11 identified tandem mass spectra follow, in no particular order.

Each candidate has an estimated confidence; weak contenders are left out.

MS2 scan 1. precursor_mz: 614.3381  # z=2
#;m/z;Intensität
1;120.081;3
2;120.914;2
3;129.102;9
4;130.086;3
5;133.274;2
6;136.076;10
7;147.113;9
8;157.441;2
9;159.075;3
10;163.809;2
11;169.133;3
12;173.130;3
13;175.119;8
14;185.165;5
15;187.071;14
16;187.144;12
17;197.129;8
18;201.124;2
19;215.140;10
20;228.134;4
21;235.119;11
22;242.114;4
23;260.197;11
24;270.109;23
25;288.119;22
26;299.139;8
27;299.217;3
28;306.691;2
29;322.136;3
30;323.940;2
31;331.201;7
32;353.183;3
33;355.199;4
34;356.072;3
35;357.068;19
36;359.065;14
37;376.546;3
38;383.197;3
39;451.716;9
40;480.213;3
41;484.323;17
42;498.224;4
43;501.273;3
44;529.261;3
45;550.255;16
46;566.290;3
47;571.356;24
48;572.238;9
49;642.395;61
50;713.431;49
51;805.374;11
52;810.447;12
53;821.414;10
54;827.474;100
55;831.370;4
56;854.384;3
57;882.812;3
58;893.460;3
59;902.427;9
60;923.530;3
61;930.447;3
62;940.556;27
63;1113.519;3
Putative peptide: DATLNAASPVLR
Assignment confidence: 99%
Modified residues: none | Theoretical neutral mass: 1226.6619 Da | Order not fixed by the main ion series: D1-A2, P9-L11
Assigned peaks: {"y1+": 175.119, "y4+": 484.323, "y5+": 571.356, "y6+": 642.395, "y7+": 713.431, "y8+": 827.474, "y9+": 940.556, "b2+": 187.071, "b3+": 288.119, "y8-NH3+": 810.447, "y9-NH3+": 923.530, "b3-H2O+": 270.109, "b4-H2O+": 383.197, "b5-NH3+": 498.224, "a2+": 159.075, "int. PV-CO": 169.133, "int. TL-CO": 187.144, "int. PV": 197.129, "int. TL": 215.140, "int. LN": 228.134, "int. ASPV": 355.199}

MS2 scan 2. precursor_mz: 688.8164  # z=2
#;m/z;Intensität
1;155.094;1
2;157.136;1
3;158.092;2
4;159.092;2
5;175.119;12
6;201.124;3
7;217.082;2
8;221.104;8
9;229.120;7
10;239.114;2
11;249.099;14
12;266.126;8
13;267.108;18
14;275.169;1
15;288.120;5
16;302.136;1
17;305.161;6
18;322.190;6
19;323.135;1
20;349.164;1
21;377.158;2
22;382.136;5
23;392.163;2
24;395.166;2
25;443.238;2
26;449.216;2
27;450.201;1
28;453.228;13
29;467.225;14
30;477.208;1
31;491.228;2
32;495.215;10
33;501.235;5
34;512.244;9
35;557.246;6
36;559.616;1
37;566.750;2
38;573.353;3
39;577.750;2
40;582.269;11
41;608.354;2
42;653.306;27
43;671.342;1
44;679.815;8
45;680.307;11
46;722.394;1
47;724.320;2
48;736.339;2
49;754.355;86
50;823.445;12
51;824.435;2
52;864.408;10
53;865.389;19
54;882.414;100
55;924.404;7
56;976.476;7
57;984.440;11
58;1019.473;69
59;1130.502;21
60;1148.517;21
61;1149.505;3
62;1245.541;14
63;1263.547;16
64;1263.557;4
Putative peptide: LDEHQTAEMFR
Assignment confidence: 99%
Modified residues: none | Theoretical neutral mass: 1375.6190 Da | Order not fixed by the main ion series: none
Assigned peaks: {"y1+": 175.119, "y2+": 322.190, "y3+": 453.228, "y4+": 582.269, "y5+": 653.306, "y6+": 754.355, "y7+": 882.414, "y8+": 1019.473, "y9+": 1148.517, "y10+": 1263.547, "b2+": 229.120, "b4+": 495.215, "b6+": 724.320, "b8+": 924.404, "y1-NH3+": 158.092, "y2-NH3+": 305.161, "y6-H2O+": 736.339, "y7-H2O+": 864.408, "y7-NH3+": 865.389, "y8-H2O++": 501.235, "y9-H2O+": 1130.502, "y10-H2O+": 1245.541, "b4-H2O+": 477.208, "a2+": 201.124, "a4+": 467.225, "precursor-H2O++": 679.815, "precursor-NH3++": 680.307, "int. EH-CO": 239.114, "int. EH-H2O": 249.099, "int. HQ": 266.126, "int. EH": 267.108, "int. TAE": 302.136, "int. EHQ-H2O": 377.158, "int. DEH": 382.136, "int. EHQ": 395.166}

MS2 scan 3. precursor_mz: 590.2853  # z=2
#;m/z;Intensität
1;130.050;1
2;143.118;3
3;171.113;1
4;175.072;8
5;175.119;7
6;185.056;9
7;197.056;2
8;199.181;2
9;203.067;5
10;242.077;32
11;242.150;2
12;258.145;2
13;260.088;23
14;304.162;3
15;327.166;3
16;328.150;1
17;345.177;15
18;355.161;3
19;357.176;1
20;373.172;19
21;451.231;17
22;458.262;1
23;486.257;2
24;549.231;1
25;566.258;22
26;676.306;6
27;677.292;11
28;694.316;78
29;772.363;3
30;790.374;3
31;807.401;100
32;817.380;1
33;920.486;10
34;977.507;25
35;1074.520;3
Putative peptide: DSGLIQDFER
Assignment confidence: 99%
Modified residues: none | Theoretical neutral mass: 1178.5568 Da | Order not fixed by the main ion series: D1-S2
Assigned peaks: {"y1+": 175.119, "y2+": 304.162, "y3+": 451.231, "y4+": 566.258, "y5+": 694.316, "y6+": 807.401, "y7+": 920.486, "y8+": 977.507, "b2+": 203.067, "b3+": 260.088, "b4+": 373.172, "b5+": 486.257, "y4-NH3+": 549.231, "y5-H2O+": 676.306, "y5-NH3+": 677.292, "y6-NH3+": 790.374, "b2-H2O+": 185.056, "b3-H2O+": 242.077, "b4-H2O+": 355.161, "a2+": 175.072, "a4+": 345.177, "a5+": 458.262, "int. GL-CO": 143.118, "int. GL": 171.113, "int. IQ": 242.150, "int. SGL": 258.145, "int. IQD": 357.176}

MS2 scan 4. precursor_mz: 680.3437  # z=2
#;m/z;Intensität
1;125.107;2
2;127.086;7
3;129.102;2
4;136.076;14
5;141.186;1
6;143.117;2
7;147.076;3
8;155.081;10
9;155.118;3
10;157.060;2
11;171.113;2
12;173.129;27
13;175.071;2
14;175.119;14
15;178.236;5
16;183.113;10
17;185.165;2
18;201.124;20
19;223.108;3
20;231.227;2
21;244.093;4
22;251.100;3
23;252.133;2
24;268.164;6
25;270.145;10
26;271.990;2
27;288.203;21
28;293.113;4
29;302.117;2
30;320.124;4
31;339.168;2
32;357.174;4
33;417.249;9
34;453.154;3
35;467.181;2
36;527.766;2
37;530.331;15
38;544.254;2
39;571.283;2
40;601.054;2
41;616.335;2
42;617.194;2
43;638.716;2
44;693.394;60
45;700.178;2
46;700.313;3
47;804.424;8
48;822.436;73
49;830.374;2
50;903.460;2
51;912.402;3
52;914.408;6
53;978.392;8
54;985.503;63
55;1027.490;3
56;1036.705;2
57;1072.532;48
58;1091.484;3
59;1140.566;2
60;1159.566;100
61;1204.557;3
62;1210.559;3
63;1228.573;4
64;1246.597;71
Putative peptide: LSSSYEYLELR
Assignment confidence: 99%
Modified residues: none | Theoretical neutral mass: 1358.6718 Da | Order not fixed by the main ion series: none
Assigned peaks: {"y1+": 175.119, "y2+": 288.203, "y3+": 417.249, "y4+": 530.331, "y5+": 693.394, "y6+": 822.436, "y7+": 985.503, "y8+": 1072.532, "y9+": 1159.566, "y10+": 1246.597, "b2+": 201.124, "y6-H2O+": 804.424, "y8-H2O++": 527.766, "y9-H2O++": 571.283, "b2-H2O+": 183.113, "b3-H2O+": 270.145, "b4-H2O+": 357.174, "a2+": 173.129, "int. SS-CO": 147.076, "int. SS-H2O": 157.060, "int. SS": 175.071, "int. YE": 293.113, "int. SSYE": 467.181, "imm(Y)": 136.076}

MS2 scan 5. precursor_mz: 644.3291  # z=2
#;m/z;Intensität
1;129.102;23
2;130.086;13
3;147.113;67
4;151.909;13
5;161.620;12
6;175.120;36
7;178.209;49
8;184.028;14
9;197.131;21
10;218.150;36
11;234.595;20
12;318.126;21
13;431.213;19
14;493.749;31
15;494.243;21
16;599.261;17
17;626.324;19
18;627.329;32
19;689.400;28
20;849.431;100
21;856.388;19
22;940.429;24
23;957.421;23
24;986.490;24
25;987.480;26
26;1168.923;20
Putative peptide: STIHC[+57.0215]WATIAK
Assignment confidence: 99%
Modified residues: carbamidomethylation on C5 | Theoretical neutral mass: 1286.6441 Da | Order not fixed by the main ion series: S1-I3, W6-T8
Assigned peaks: {"y1+": 147.113, "y2+": 218.150, "y6+": 689.400, "y7+": 849.431, "y8+": 986.490, "y8++": 493.749, "b5+": 599.261, "b8+": 957.421, "y1-H2O+": 129.102, "y1-NH3+": 130.086}

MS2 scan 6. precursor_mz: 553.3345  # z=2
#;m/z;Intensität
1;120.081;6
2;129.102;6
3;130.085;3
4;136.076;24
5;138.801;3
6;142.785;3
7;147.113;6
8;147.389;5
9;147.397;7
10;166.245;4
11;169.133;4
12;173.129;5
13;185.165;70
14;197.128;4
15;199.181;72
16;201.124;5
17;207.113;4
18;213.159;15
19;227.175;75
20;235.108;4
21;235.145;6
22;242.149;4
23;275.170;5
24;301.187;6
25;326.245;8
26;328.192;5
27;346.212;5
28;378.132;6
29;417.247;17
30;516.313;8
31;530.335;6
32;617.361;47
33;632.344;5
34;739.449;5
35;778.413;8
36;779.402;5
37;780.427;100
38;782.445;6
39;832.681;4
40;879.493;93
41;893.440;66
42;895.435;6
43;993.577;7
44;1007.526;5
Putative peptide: ILVYSIAQAK
Assignment confidence: 99%
Modified residues: none | Theoretical neutral mass: 1104.6543 Da | Order not fixed by the main ion series: Q8-A9
Assigned peaks: {"y1+": 147.113, "y3+": 346.212, "y4+": 417.247, "y5+": 530.335, "y6+": 617.361, "y7+": 780.427, "y8+": 879.493, "b2+": 227.175, "b3+": 326.245, "y1-H2O+": 129.102, "y1-NH3+": 130.085, "y2-NH3+": 201.124, "a2+": 199.181, "int. LV-CO": 185.165, "int. LV": 213.159, "imm(Y)": 136.076}

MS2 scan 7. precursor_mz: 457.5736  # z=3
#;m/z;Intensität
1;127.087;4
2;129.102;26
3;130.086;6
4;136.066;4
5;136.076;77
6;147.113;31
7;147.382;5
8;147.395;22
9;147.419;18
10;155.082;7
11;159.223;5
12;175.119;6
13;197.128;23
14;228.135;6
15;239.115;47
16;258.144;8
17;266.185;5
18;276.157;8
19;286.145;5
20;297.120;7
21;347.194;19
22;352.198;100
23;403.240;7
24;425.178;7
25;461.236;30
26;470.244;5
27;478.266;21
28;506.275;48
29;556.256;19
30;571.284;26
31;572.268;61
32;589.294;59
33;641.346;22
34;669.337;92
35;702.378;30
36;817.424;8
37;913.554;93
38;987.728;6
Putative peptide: THLPGYIQNAEK
Assignment confidence: 99%
Modified residues: none | Theoretical neutral mass: 1369.6990 Da | Order not fixed by the main ion series: T1-H2, P4-G5
Assigned peaks: {"y1+": 147.113, "y2+": 276.157, "y3+": 347.194, "y4+": 461.236, "y5+": 589.294, "y6+": 702.378, "b2+": 239.115, "b3+": 352.198, "b5+": 506.275, "b6+": 669.337, "y1-H2O+": 129.102, "y1-NH3+": 130.086, "y2-H2O+": 258.144, "y5-H2O+": 571.284, "y5-NH3+": 572.268, "y5-H2O++": 286.145, "a6+": 641.346, "int. PG-CO": 127.087, "int. PG": 155.082, "imm(Y)": 136.076}

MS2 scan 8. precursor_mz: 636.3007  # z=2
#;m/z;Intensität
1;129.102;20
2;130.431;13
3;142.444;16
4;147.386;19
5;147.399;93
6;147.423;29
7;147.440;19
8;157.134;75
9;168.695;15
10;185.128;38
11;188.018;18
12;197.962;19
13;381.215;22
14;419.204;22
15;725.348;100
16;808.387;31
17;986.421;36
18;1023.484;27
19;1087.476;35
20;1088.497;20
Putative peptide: ALTNM[+15.9949]SEQFSK
Assignment confidence: 90%
Modified residues: oxidation on M5 | Theoretical neutral mass: 1270.5864 Da | Order not fixed by the main ion series: A1-L2, N4-M5, S6-Q8, F9-K11
Assigned peaks: {"y3+": 381.215, "y6+": 725.348, "y8+": 986.421, "y9+": 1087.476, "b2+": 185.128, "y1-H2O+": 129.102, "y7-CH4SO+": 808.387, "a2+": 157.134}

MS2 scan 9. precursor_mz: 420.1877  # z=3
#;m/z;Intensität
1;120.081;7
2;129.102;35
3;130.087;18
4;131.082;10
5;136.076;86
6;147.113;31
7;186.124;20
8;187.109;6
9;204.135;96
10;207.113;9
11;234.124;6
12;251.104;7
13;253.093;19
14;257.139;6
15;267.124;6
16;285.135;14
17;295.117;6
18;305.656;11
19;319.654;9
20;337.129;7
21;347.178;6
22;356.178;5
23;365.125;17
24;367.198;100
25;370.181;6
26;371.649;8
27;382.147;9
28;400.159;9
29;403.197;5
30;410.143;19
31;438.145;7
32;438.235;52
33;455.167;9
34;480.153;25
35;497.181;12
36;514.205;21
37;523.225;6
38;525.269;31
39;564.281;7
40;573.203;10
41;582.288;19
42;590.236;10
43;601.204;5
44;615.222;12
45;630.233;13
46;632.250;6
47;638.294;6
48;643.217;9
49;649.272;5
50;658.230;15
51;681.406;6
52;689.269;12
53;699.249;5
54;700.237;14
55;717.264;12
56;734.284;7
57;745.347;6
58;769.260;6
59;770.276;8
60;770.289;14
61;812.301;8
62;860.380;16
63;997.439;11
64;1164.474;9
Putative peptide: NFHDYGSAYGK
Assignment confidence: 99%
Modified residues: none | Theoretical neutral mass: 1257.5415 Da | Order not fixed by the main ion series: N1-F2
Assigned peaks: {"y1+": 147.113, "y2+": 204.135, "y3+": 367.198, "y4+": 438.235, "y5+": 525.269, "y6+": 582.288, "y7+": 745.347, "y8+": 860.380, "y9+": 997.439, "b4+": 514.205, "b6+": 734.284, "y1-H2O+": 129.102, "y1-NH3+": 130.087, "y2-H2O+": 186.124, "y2-NH3+": 187.109, "y6-H2O+": 564.281, "b3-NH3+": 382.147, "b4-NH3+": 497.181, "b6-NH3+": 717.264, "a2+": 234.124, "int. HD": 253.093, "int. FH-CO": 257.139, "int. FH": 285.135, "int. FHD": 400.159, "imm(F)": 120.081, "imm(Y)": 136.076}

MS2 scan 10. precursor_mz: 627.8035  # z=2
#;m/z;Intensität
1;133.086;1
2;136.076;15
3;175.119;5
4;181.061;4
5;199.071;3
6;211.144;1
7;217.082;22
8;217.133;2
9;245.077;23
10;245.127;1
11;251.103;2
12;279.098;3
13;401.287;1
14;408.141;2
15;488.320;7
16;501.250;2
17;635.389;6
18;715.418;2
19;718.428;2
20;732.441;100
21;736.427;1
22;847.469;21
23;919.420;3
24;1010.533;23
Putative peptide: DEYDPFSLLR
Assignment confidence: 99%
Modified residues: none | Theoretical neutral mass: 1253.5928 Da | Order not fixed by the main ion series: D1-E2
Assigned peaks: {"y1+": 175.119, "y3+": 401.287, "y4+": 488.320, "y5+": 635.389, "y6+": 732.441, "y7+": 847.469, "y8+": 1010.533, "b2+": 245.077, "b3+": 408.141, "y6-NH3+": 715.418, "a2+": 217.082, "int. PF-CO": 217.133, "int. PF": 245.127, "int. YD-CO": 251.103, "int. YD": 279.098, "imm(Y)": 136.076}

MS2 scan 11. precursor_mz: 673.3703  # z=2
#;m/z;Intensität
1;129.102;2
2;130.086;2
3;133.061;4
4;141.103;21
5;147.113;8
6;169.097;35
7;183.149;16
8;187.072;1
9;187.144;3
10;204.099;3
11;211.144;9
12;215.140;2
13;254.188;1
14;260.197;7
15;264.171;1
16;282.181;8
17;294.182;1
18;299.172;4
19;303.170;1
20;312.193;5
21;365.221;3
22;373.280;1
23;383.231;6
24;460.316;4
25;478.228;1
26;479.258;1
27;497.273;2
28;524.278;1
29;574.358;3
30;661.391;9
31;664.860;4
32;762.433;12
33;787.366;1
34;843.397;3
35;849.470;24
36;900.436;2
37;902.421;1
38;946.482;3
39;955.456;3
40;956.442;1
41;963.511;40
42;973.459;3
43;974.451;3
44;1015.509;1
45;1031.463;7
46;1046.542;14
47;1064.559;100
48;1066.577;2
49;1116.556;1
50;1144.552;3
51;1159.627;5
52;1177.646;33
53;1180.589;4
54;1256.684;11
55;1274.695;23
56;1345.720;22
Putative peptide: APITNSTSNSLLK
Assignment confidence: 99%
Modified residues: none | Theoretical neutral mass: 1344.7249 Da | Order not fixed by the main ion series: none
Assigned peaks: {"y1+": 147.113, "y2+": 260.197, "y3+": 373.280, "y4+": 460.316, "y5+": 574.358, "y6+": 661.391, "y7+": 762.433, "y8+": 849.470, "y9+": 963.511, "y10+": 1064.559, "y11+": 1177.646, "y12+": 1274.695, "b2+": 169.097, "b3+": 282.181, "b4+": 383.231, "b5+": 497.273, "b10+": 973.459, "y1-H2O+": 129.102, "y1-NH3+": 130.086, "y9-NH3+": 946.482, "y10-H2O+": 1046.542, "y11-H2O+": 1159.627, "y12-H2O+": 1256.684, "b3-H2O+": 264.171, "b4-H2O+": 365.221, "b5-H2O+": 479.258, "b10-H2O+": 955.456, "b10-NH3+": 956.442, "a2+": 141.103, "a3+": 254.188, "precursor-NH3++": 664.860, "int. PI-CO": 183.149, "int. IT-CO": 187.144, "int. PI": 211.144, "int. IT": 215.140, "int. PIT-H2O": 294.182, "int. PIT": 312.193}

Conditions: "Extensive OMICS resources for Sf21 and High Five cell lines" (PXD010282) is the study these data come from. Species listed for the study: Spodoptera frugiperda and Trichoplusia ni. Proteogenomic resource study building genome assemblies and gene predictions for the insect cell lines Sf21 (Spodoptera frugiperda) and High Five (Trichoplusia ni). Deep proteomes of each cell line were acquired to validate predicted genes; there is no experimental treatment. For digestion, trypsin was used. Charge deconvolution was applied to those fragments whose charge was readable.